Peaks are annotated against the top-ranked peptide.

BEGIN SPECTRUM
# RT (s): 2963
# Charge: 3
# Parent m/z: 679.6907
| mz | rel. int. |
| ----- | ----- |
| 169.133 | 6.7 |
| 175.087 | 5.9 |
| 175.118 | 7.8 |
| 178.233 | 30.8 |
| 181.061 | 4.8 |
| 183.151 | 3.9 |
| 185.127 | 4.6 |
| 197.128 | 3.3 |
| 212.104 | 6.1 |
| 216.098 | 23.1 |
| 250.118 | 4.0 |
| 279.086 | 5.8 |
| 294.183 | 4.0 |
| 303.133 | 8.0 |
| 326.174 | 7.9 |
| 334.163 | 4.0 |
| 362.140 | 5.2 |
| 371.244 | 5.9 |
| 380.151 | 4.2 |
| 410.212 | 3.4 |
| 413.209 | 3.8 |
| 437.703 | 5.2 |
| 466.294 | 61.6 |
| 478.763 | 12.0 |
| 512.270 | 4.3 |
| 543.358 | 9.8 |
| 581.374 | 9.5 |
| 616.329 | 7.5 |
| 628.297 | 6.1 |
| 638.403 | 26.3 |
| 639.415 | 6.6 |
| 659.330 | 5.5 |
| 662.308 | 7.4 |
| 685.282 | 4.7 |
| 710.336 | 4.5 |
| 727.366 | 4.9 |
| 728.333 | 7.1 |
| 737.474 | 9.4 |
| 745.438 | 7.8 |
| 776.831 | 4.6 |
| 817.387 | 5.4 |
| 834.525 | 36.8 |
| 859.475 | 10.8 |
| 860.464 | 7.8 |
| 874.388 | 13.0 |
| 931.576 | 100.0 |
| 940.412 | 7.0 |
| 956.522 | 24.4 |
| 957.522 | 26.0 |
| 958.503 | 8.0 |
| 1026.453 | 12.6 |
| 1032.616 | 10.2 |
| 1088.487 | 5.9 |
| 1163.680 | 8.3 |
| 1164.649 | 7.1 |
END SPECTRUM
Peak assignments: int(PV-CO) 169.133 | y_1 175.118 | int(PV) 197.128 | b_2 216.098 | int(M[+15.9949]M) 279.086 | int(PPV) 294.183 | b_3 303.133 | int(PID) 326.174 | int(DVM[+15.9949]) 362.140 | y_3 371.244 | y_9^2 466.294 | y_5 581.374 | b_6 628.297 | y_6 638.403 | b_7-NH3 710.336 | b_7 727.366 | y_7 737.474 | y_8 834.525 | b_8 874.388 | y_9 931.576 | y_10 1032.616 | b_10-H2O 1088.487 | y_11 1163.680
Call: SQSPIDVM[+15.9949]MTPPVGPLPVR, 95%
Modifications: oxidation on M8 | Chemical formula: C89H149N23O27S2 | Calculated mass: 2036.0435 Da | Mass error: +3.3 ppm | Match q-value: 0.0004 | From protein: Carbonic anhydrase (A0A075WUA8) | Location: 68-86 | Observed mass: 2036.050 Da | Order not fixed by the main ion series: S1-Q2, P4-D6, P15-L16, P17-V18

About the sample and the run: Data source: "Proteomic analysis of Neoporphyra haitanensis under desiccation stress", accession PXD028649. Sample species: Pyropia haitanensis. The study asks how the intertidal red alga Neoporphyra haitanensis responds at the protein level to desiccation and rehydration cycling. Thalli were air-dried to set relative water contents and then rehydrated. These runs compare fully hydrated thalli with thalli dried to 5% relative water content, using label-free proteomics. Freeze-dried thalli lysed in SDT buffer, acetone-precipitated, trypsin-digested, desalted; peptides fractionated and analysed by nano-LC (Easy-nLC 1200, PepMap C18) MS/MS on an Orbitrap Fusion Lumos; label-free quantification. Conditions of this sample: material: thalli; treatment: hydrated (control). Enzyme: trypsin. How were the spectra acquired? On Orbitrap Fusion Lumos, using HCD.